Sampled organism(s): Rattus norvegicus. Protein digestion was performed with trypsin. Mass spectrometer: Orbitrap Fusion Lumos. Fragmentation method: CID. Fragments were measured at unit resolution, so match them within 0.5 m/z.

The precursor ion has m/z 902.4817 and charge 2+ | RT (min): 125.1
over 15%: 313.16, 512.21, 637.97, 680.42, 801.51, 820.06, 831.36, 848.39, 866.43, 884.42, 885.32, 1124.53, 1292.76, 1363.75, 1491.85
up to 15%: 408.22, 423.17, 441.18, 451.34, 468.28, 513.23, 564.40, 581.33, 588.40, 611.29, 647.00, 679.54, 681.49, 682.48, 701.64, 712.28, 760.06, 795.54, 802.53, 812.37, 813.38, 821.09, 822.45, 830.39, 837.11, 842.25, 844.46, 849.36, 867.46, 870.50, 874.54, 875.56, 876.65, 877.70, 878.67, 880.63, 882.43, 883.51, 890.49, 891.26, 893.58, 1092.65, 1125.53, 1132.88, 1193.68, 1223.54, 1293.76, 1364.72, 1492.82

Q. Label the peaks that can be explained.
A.
- 1292.76: b_9
- 680.42: b_3
- 1124.53: y_10
- 512.21: y_4
- 1491.85: b_11
- 1363.75: b_10
- 313.16: y_2
- 1293.76: b_9 13C
- 1092.65: b_7
- 1125.53: y_10 13C
- 712.28: y_6
- 893.58: precursor-18^2+
- 1193.68: b_8
- 681.49: b_3 13C
- 581.33: b_2
- 441.18: y_3
- 1364.72: b_10 13C
- 1492.82: b_11 13C
- 611.29: y_5
- 423.17: y_3-18
- 468.28: b_1
- 1223.54: y_11
- 513.23: y_4 13C

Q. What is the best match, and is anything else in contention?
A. (tmtpro)-YLVPSDITVAQFM(ox)
Assignment confidence: almost certain, 99%